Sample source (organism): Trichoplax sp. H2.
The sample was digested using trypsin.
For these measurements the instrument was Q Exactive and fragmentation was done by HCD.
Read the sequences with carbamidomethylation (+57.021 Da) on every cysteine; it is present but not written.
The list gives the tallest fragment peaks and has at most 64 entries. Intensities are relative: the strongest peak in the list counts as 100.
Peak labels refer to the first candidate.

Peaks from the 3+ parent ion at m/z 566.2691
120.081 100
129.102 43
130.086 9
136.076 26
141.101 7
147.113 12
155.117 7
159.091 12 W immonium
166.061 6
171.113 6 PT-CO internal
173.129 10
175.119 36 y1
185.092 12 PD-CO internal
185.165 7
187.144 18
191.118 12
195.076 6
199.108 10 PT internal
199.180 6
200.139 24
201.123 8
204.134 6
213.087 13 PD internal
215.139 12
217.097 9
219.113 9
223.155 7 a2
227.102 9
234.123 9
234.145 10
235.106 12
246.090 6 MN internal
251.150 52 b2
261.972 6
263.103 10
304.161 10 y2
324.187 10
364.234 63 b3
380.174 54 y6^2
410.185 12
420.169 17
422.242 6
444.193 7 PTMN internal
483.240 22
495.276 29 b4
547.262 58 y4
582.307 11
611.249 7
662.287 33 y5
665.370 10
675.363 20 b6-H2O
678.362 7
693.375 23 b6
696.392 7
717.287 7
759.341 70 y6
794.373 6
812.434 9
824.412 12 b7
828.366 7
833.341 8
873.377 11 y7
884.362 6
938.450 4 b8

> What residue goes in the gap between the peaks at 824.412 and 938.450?
Subtraction gives 114.038, which matches the residue mass of asparagine (N) (114.043).

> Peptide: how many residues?
Residue count: 14.

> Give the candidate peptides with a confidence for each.
  LHIMPTMNPDGWER (confidence 99%)

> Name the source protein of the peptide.
Peptidase M14 domain-containing protein (TRIADDRAFT_35864, B3RVR7, Trichoplax adhaerens), residues 88 to 101.

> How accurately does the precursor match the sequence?
Expected m/z 566.2693; deviation -0.4 ppm.

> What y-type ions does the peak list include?
y1, y2, y4, y5, y6 and y7.

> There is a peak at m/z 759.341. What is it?
The ion at m/z 759.341 is y6, corresponding to the last 6 residues (PDGWER), charge 1+.